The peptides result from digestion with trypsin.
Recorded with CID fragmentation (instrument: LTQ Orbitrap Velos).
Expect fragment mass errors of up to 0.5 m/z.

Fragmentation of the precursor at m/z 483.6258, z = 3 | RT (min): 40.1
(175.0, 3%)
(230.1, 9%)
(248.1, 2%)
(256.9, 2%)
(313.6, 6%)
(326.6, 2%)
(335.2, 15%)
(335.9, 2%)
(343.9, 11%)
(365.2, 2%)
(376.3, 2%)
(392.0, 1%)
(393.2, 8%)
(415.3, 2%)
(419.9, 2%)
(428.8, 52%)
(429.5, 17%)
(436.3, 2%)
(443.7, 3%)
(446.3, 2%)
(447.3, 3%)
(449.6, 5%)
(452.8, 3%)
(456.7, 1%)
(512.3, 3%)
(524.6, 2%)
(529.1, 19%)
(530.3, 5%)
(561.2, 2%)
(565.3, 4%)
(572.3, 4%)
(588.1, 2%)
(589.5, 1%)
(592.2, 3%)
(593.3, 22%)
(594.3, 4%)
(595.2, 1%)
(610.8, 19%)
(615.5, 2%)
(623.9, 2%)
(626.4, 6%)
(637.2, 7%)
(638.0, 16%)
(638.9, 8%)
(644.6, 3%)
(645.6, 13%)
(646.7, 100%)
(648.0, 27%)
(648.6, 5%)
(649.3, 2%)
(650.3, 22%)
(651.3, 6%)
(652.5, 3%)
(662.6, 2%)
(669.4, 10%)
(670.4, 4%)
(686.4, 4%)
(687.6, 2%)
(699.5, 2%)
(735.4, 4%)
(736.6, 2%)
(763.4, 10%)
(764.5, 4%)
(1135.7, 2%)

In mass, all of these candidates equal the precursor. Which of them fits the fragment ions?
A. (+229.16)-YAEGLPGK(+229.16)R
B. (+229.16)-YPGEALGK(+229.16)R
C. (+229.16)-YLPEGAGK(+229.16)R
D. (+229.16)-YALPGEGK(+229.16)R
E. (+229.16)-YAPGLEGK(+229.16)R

A, (+229.16)-YAEGLPGK(+229.16)R. In terms of matched b and y ions, the counts are 11 for A, 5 for B, 5 for C, 6 for D and 6 for E.

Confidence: 98%
Peak annotations:
428.8 → y6^2
593.3 → b3
650.3 → b4
529.1 → y8^2
638.0 → b8^2
343.9 → y4^2
763.4 → b5
669.4 → y4-17
393.2 → b1
651.3 → b4 iso1
594.3 → b3 iso1
565.3 → a3
670.4 → y4-17 iso1
686.4 → y4
764.5 → b5 iso1
572.3 → y3-17
175.0 → y1
436.3 → a2
687.6 → y4 iso1